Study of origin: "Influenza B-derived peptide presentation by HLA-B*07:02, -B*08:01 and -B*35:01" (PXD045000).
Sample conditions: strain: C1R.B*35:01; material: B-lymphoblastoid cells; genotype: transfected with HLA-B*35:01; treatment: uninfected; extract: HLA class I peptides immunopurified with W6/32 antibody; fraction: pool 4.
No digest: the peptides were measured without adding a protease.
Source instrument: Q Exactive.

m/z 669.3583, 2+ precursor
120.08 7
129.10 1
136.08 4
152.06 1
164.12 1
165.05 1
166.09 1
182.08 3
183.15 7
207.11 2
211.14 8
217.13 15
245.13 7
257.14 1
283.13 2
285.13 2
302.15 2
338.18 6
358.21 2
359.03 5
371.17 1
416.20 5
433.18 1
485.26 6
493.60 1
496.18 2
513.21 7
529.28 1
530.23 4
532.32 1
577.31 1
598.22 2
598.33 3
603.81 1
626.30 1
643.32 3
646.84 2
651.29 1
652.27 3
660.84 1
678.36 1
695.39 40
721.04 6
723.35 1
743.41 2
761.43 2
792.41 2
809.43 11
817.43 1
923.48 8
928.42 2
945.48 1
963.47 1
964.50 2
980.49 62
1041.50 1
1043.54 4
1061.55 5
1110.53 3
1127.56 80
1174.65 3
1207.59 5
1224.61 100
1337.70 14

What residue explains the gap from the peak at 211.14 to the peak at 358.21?
The step is 147.07; phenylalanine (F) has residue mass 147.07 and matches it.

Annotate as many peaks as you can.
y1 +Y = 182.08; y2 +R = 338.18; y3 +F = 485.26; y4 +I = 598.33; y5 +P = 695.39; y6 +N = 809.43; y7 +N = 923.48; y8 +G = 980.49; y9 +F = 1127.56; y10 +P = 1224.61; b2 +IP = 211.14; b3 +F = 358.21; b5 +GN = 529.28; b6 +N = 643.32; y5-17 = 678.36; y6-17 = 792.41; y8-17 = 963.47; y9-17 = 1110.53; y10-17 = 1207.59; b6-17 = 626.30; b7-17 = 723.35; a2 = 183.15; prec-17^2 = 660.84; prec = 1337.70; internal PF-28 = 217.13; internal PF = 245.13; internal PFG = 302.15; internal PFGN = 416.20; internal PFGNN = 530.23; Imm-F = 120.08; Imm-Y = 136.08

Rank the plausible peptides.
IPFGNNPIFRY
ID confidence: high

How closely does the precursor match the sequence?
Calculated m/z: 669.3537; error: +6.9 ppm.